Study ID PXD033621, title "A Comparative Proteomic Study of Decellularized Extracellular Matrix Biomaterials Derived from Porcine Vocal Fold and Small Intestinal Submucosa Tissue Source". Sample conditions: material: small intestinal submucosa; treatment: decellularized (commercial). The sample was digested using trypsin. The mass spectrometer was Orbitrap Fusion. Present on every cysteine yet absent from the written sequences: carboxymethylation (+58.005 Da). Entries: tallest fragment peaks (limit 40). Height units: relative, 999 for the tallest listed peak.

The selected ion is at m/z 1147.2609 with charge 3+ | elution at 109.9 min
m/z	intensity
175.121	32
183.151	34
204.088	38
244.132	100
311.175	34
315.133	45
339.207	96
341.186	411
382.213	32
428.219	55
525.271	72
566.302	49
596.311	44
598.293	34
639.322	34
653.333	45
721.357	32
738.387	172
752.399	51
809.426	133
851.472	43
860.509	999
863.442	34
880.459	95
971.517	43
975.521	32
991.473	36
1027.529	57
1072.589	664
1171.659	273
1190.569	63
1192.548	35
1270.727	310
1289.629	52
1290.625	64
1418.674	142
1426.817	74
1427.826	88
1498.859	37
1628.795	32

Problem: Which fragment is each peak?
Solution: {"175.12": "y(1)", "860.51": "y(8)", "1072.59": "y(10)", "1171.66": "y(11)", "1270.73": "y(12)", "1426.82": "y(14)", "428.22": "b(4)", "525.27": "b(5)", "639.32": "b(6)", "738.39": "b(7)", "809.43": "b(8)", "880.46": "b(9)", "1027.53": "b(10)", "1190.57": "b(11)", "1289.63": "b(12)", "1418.67": "b(13)", "721.36": "b(7)-NH3", "863.44": "b(9)-NH3", "311.18": "PNV internal", "315.13": "QGE internal", "339.21": "PIQ internal", "382.21": "PNVA internal", "596.31": "PIQGEA internal", "1290.63": "b(12) isotope", "1427.83": "y(14) isotope"}

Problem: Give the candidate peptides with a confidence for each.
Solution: ALQDPNVAAFM(diox)VEPIQGEAGVVVPDPGYLVGVR
Match confidence: good

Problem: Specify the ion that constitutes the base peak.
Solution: The annotation at m/z 860.509 is y(8), which stands for the last 8 residues (PGYLVGVR), charge 1+.

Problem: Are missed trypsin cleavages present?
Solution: No missed sites.